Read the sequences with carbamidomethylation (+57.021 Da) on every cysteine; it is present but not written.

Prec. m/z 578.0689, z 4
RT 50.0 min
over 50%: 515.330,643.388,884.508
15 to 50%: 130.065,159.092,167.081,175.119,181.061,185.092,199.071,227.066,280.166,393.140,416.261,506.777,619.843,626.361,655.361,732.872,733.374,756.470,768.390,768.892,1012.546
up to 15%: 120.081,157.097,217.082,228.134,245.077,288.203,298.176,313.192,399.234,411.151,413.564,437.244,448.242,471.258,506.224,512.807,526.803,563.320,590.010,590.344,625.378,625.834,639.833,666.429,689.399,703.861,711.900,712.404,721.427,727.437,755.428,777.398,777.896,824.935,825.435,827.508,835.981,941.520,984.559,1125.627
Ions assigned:
175.119	y1
288.203	y2
416.261	y3
515.330	y4
643.388	y5
756.470	y6
827.508	y7
835.981	y14 2+
884.508	y15 2+
590.010	y15 3+
984.559	y17 2+
245.077	b2
777.398	b14 2+
399.234	y3-NH3
626.361	y5-NH3
227.066	b2-H2O
411.151	b4-H2O
639.833	b12-H2O 2+
732.872	b13-H2O 2+
768.390	b14-H2O 2+
824.935	b15-H2O 2+
217.082	a2
157.097	internal-PS-CO
167.081	internal-PS-H2O
185.092	internal-PS
228.134	internal-QV
280.166	internal-PSL-H2O
298.176	internal-PSL
448.242	internal-PGHR
159.092	immonium W
590.344	y15 3+ M+1
733.374	b13-H2O 2+ M+1
768.892	b14-H2O 2+ M+1
777.896	b14 2+ M+1
825.435	b15-H2O 2+ M+1
Call: EDPSLPGHRPPIWAIQVQLR, 99%
Elemental formula: C105H165N31O28; Theoretical neutral mass: 2308.2440 Da; Mass error: +1.1 ppm; Intensity explained: 69%; Bonds covered: 11 of 19; Source protein: E3 ubiquitin-protein ligase ZNRF4 (ZNRF4, Q8WWF5); Position in protein: 372-391; Protein's organism: Homo sapiens; Measured neutral mass: 2308.246 Da; Order not fixed by the main ion series: E1-D2, S4-L5, G7-W13

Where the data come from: This one is from Homo sapiens. The data were collected using HCD fragmentation.